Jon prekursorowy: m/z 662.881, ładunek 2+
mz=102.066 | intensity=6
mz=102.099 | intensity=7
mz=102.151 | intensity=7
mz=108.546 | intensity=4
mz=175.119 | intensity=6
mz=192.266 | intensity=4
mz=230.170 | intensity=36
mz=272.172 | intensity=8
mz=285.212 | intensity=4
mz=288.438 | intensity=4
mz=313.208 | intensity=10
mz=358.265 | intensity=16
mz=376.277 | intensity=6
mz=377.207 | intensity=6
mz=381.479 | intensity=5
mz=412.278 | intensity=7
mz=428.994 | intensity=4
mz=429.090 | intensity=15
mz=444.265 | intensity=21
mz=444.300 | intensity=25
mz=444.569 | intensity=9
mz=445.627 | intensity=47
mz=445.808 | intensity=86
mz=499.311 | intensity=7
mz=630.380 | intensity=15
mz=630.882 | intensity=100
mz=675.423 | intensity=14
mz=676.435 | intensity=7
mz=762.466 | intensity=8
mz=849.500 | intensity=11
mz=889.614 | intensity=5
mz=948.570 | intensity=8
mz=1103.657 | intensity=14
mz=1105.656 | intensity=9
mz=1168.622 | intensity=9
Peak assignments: intact tag = 230.170; y1-H2O = 358.265; y1 = 376.277; b1 = 377.207; b2-CH4SO = 412.278; b3-CH4SO = 499.311; y4 = 675.423; y5 = 762.466; y6 = 849.500; y7 = 948.570
Plausible peptides: {"(tmt)-M(ox)VSSPTTK(tmt)": "90%"}
Modifications: a TMT 6/10/11-plex tag on the N-terminus, oxidation on M1 and a TMT 6/10/11-plex tag on K8 | Bonds covered: 5 of 7 | Protein's organism: Rattus norvegicus | Stretches of unproven order: P5-T7

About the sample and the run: Sample source (organism): Rattus norvegicus. Conditions of this sample: strain: INS-1E; material: cell lysate; medium: Krebs-Ringer bicarbonate HEPES buffer; multiplexed conditions: high glucose 16.7 mM and low glucose 2.5 mM at 5, 30 and 60 min. enzyme=trypsin. Which instrument? LTQ Orbitrap Elite.